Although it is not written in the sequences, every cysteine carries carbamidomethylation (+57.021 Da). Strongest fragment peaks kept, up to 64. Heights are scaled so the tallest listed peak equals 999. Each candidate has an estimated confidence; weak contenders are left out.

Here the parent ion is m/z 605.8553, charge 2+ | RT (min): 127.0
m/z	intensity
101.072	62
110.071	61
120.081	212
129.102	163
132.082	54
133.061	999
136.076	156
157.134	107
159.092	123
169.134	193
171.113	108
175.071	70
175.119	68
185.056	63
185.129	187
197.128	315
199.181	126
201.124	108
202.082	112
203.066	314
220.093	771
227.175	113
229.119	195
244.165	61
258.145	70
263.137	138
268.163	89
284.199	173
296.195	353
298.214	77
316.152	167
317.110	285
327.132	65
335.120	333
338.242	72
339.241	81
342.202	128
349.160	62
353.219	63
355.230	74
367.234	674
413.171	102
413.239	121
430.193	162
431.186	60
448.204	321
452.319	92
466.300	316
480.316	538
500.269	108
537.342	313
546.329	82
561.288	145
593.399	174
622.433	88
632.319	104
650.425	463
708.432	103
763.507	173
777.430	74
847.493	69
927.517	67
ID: LGIPVVAIIDSN
Assignment confidence: 0.99
PTMs: none | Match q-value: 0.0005 | Residues whose order the peaks leave open: L1-G2, P4-V5
Peak assignments:
133.061: y1
157.134: internal AI-CO
169.134: internal PV-CO
171.113: b2
185.129: internal AI
197.128: internal PV
199.181: internal II-CO
201.124: internal ID-CO
202.082: y2-H2O
203.066: y2-NH3
220.093: y2
227.175: internal II
229.119: internal ID
268.163: internal GIP
284.199: b3
296.195: internal PVV
298.214: internal AII
316.152: internal IDS
317.110: y3-H2O
335.120: y3
342.202: internal IID
367.234: internal GIPV
413.239: internal AIID
430.193: y4-H2O
448.204: y4
480.316: b5
561.288: y5
593.399: internal PVVAII
622.433: a7
632.319: y6
650.425: b7
763.507: b8
927.517: y9

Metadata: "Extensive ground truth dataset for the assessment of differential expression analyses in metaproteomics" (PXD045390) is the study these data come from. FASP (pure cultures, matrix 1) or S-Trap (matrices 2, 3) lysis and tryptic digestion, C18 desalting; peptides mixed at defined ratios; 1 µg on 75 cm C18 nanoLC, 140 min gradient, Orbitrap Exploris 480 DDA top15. Proteins were subjected to digestion with trypsin. Fragmentation: HCD; instrument: Orbitrap Exploris 480.